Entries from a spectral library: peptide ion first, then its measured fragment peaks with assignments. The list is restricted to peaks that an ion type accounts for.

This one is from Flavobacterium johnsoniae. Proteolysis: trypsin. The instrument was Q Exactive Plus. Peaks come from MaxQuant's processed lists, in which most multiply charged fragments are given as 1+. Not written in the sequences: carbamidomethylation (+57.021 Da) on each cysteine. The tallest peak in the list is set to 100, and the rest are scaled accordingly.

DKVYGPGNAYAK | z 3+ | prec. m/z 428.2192
129.103 ... 94% <y1-H2O>
130.087 ... 39% <y1-NH3>
136.076 ... 100% <immonium Y>
147.113 ... 57% <y1>
218.150 ... 33% <y2>
226.119 ... 25% <b2-H2O>
243.110 ... 13% <internal GNA>
244.130 ... 16% <b2>
325.186 ... 25% <b3-H2O>
343.197 ... 19% <b3>
349.149 ... 11% <internal NAY>
381.213 ... 40% <y3>
452.252 ... 30% <y4>
563.284 ... 78% <b5>
566.293 ... 35% <y5>
606.289 ... 35% <y6-NH3>
623.316 ... 83% <y6>
703.337 ... 23% <y7-NH3>
720.369 ... 74% <y7>
Reliability: confident

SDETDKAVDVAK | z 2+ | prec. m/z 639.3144
129.102 ... 16% <y1-H2O>
130.086 ... 9% <y1-NH3>
147.113 ... 23% <y1>
175.071 ... 5% <a2>
203.067 ... 4% <b2>
218.150 ... 9% <y2>
317.219 ... 8% <y3>
332.106 ... 3% <b3>
432.248 ... 3% <y4>
538.287 ... 5% <y10 2+>
602.353 ... 5% <y6>
630.305 ... 5% <prec-H2O 2+>
730.449 ... 5% <y7>
845.466 ... 3% <y8>
961.417 ... 10% <b9>
1277.619 ... 100% <prec>
Reliability: confident

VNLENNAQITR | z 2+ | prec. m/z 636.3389
175.119 ... 15% <y1>
186.123 ... 3% <a2>
187.144 ... 2% <internal IT-CO>
197.093 ... 13% <b2-NH3>
200.139 ... 12% <internal NL-CO>
214.119 ... 89% <b2>
215.140 ... 6% <internal IT>
228.134 ... 10% <internal NL>
229.092 ... 2% <internal NN>
243.134 ... 10% <internal LE>
276.167 ... 21% <y2>
327.204 ... 15% <b3>
357.177 ... 5% <internal NLE>
389.252 ... 17% <y3>
438.237 ... 2% <b4-H2O>
439.219 ... 5% <b4-NH3>
456.247 ... 19% <b4>
517.310 ... 22% <y4>
588.347 ... 29% <y5>
702.393 ... 21% <y6>
816.426 ... 100% <y7>
928.442 ... 8% <y8-NH3>
945.476 ... 49% <y8>
1058.560 ... 34% <y9>
Reliability: confident

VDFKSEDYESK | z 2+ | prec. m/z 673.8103
120.081 ... 39% <immonium F>
129.102 ... 100% <y1-H2O>
147.113 ... 14% <y1>
187.107 ... 10% <a2>
215.102 ... 22% <b2>
216.133 ... 12% <y2-H2O>
234.144 ... 34% <y2>
493.227 ... 10% <y8 2+>
526.247 ... 8% <y4>
566.757 ... 39% <y9 2+>
770.314 ... 9% <y6>
857.355 ... 83% <y7>
985.452 ... 11% <y8>
1247.551 ... 28% <y10>
Reliability: confident

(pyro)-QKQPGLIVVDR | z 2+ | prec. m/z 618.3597
86.097 ... 26% <immonium L/I>
101.071 ... 19% <immonium Q>
175.118 ... 9% <y1>
222.123 ... 11% <b2-H2O>
240.134 ... 11% <b2>
350.182 ... 19% <b3-H2O>
368.194 ... 17% <b3>
389.214 ... 6% <y3>
434.765 ... 6% <y8 2+>
488.284 ... 14% <y4>
601.369 ... 10% <y5>
609.848 ... 3% <prec-NH3 2+>
635.354 ... 2% <b6>
771.471 ... 8% <y7>
851.504 ... 3% <y8-NH3>
868.524 ... 100% <y8>
978.569 ... 13% <y9-H2O>
Reliability: confident